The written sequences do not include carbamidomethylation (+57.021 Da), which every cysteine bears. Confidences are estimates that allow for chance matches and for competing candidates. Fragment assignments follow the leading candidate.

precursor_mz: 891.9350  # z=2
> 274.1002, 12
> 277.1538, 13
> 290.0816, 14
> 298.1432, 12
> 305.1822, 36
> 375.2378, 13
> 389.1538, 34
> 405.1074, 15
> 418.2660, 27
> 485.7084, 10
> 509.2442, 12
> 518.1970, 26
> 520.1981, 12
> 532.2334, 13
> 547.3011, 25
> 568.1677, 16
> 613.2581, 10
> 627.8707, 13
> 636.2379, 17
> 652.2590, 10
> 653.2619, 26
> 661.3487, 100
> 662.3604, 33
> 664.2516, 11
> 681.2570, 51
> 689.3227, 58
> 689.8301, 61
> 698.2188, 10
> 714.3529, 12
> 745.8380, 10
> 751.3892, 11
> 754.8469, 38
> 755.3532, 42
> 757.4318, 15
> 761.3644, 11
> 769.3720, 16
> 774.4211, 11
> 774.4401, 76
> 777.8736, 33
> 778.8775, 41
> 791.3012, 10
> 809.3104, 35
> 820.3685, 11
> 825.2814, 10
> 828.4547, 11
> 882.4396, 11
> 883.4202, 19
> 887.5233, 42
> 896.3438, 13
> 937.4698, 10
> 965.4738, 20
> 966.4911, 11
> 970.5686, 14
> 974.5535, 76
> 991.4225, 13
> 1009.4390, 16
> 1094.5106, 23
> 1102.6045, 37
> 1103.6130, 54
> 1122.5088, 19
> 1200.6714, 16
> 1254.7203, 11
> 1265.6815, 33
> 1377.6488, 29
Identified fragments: 290.08 [internal-CE], 305.18 [y3], 389.15 [b3], 405.11 [internal-DCE], 418.27 [y4], 518.20 [b4], 547.30 [y5], 568.17 [internal-DCEY], 653.26 [a5], 661.35 [y6], 681.26 [b5], 769.37 [y13-17^2], 774.44 [y7], 777.87 [y13^2], 791.30 [b6-18], 809.31 [b6], 883.42 [prec-17^2], 887.52 [y8], 896.34 [b7], 974.55 [y9], 991.42 [b8-18], 1009.44 [b8], 1102.60 [y10], 1122.51 [b9], 1265.68 [y11]
Proposed peptides:
* LDCEYQSLINELTGK | very high
Mods: only the fixed ones
Formula: C76H123N19O28S
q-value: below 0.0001
Probable co-eluting peptide: YIMPWEAEFIDSQR, 2+, precursor 892.92. Ions: 277.15 [b2], 820.37 [b6], 965.47 [y8], 1094.51 [y9], 1377.65 [y11]

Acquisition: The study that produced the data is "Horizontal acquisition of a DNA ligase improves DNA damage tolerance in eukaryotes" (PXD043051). The origin of the sample is Adineta vaga. Conditions of this sample: material: whole animal soluble protein extract. Proteins were proteolysed with trypsin. Instrument | timsTOF Pro.